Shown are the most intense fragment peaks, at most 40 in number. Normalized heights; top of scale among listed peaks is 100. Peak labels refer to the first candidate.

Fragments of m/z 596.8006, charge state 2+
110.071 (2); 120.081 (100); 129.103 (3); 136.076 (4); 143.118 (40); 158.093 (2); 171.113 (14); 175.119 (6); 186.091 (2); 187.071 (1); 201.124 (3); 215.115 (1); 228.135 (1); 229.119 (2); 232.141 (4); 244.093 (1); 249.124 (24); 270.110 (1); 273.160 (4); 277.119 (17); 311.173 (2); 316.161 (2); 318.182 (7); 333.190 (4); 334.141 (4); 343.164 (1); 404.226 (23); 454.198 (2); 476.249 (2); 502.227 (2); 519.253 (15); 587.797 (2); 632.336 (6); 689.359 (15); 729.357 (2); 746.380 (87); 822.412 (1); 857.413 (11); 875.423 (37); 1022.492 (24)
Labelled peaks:
y1 175.119
y2 232.141
y3 333.190
y4 404.226
y5 519.253
y6 632.336
y7 689.359
y8 746.380
y9 875.423
y10 1022.492
b2 171.113
b3 318.182
y1-NH3 158.093
y2-NH3 215.115
y3-NH3 316.161
y5-NH3 502.227
y8-NH3 729.357
y9-H2O 857.413
a2 143.118
prec-H2O++ 587.797
internal EG 187.071
internal LD-CO 201.124
internal GGL 228.135
internal LD 229.119
internal EGG 244.093
internal FE-CO 249.124
internal FE 277.119
internal FEG 334.141
internal GGLD 343.164
imm F 120.081
Likeliest peptide: GIFEGGLDATGR
P(correct): 0.99
Elemental formula: C51H81N15O18
Theoretical neutral mass: 1191.5884 Da
Precursor error: -1.5 ppm
Share of listed intensity explained: 95%
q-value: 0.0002
Order taken from the database: G1-I2

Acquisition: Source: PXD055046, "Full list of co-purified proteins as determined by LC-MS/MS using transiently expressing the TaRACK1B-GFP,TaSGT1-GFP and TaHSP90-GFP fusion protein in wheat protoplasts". This sample is of Triticum aestivum origin. The sample: material: protoplasts; genotype: transient expression of TaSGT1-GFP; treatment: bait TaSGT1-GFP; time: 16 h after transfection; extract: immunoprecipitation eluate. Digest: trypsin. Frag. method: HCD.